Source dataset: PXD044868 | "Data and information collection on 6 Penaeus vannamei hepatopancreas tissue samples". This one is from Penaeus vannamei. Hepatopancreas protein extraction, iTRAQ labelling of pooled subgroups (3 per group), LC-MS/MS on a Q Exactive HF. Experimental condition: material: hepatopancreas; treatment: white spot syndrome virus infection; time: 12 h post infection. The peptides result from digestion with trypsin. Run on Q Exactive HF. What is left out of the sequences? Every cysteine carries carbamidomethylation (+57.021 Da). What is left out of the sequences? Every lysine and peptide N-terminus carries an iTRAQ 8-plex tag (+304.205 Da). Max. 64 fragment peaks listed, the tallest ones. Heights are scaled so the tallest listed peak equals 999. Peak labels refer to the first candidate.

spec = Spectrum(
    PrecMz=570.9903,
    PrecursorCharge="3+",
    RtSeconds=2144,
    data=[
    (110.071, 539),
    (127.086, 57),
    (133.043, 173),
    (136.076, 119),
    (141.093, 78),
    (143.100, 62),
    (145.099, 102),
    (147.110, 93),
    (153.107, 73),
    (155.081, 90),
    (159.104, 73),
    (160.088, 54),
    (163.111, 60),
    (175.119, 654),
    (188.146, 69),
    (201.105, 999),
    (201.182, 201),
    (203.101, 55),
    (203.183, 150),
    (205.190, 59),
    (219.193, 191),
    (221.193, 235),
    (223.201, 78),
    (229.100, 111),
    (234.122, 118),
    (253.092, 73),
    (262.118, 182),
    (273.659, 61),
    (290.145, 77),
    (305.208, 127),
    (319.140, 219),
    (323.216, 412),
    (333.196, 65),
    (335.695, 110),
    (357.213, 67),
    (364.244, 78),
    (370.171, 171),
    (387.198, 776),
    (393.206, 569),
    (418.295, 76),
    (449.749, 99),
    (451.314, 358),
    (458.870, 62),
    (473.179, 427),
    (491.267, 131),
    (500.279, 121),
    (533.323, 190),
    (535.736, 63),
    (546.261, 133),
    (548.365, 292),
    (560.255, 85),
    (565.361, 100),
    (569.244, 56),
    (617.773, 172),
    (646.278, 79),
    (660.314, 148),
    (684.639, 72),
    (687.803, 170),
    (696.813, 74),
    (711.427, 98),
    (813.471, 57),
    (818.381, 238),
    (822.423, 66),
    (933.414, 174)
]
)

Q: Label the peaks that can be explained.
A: 451.314 [y1], 565.361 [y2], 813.471 [y4], 418.295 [b1], 533.323 [b2], 335.695 [b3^2], 393.206 [b4^2], 449.749 [b5^2], 500.279 [b6^2], 491.267 [b6-18^2], 110.071 [Imm-H]

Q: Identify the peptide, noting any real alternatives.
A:
  LDHDLTFNK (99%)